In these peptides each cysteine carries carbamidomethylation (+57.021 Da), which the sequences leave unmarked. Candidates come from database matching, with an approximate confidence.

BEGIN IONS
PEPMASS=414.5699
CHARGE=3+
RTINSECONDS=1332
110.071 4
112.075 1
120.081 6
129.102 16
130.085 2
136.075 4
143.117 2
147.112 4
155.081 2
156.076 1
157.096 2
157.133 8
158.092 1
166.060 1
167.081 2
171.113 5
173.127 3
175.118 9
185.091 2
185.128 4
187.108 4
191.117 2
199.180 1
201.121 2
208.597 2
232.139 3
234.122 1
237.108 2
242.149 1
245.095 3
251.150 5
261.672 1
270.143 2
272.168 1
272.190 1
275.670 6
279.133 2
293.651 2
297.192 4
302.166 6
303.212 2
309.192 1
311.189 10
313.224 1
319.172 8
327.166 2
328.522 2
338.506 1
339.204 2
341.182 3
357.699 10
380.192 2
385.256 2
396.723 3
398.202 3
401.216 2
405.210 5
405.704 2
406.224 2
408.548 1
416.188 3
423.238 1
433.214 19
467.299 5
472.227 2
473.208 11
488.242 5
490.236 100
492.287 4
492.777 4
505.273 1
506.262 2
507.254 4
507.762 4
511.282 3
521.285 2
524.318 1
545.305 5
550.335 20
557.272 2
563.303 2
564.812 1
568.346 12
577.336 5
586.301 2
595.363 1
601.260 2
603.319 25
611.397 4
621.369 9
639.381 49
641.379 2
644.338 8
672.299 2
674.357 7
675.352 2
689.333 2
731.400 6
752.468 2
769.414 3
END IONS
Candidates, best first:
- KLGPATALGNSGR (99%)
PTMs: none
Calculated monoisotopic mass: 1240.6888 Da
Precursor error: -0.7 ppm
Intensity explained: 64%
Cleavages seen: 8 of 12
What each peak is:
  175.118 y1
  232.139 y2
  319.172 y3
  433.214 y4
  490.236 y5
  603.319 y6
  302.166 y6^2+
  674.357 y7
  467.299 b5
  568.346 b6
  639.381 b7
  752.468 b8
  158.092 y1-NH3
  416.188 y4-NH3
  208.597 y4-NH3^2+
  472.227 y5-H2O
  473.208 y5-NH3
  237.108 y5-NH3^2+
  293.651 y6-NH3^2+
  550.335 b6-H2O
  275.670 b6-H2O^2+
  621.369 b7-H2O
  311.189 b7-H2O^2+
  143.117 internal-LG-CO
  155.081 internal-GP
  157.133 internal-AL-CO
  171.113 internal-LG
  185.128 internal-AL
  242.149 internal-ALG
  270.143 internal-PAT
  327.166 internal-GPAT
  339.204 internal-LGPA
  341.182 internal-PATA
  511.282 internal-PATALG

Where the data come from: Conditions of this sample: run type: standard. Spectra were acquired by HCD fragmentation. Material: synthetic peptides.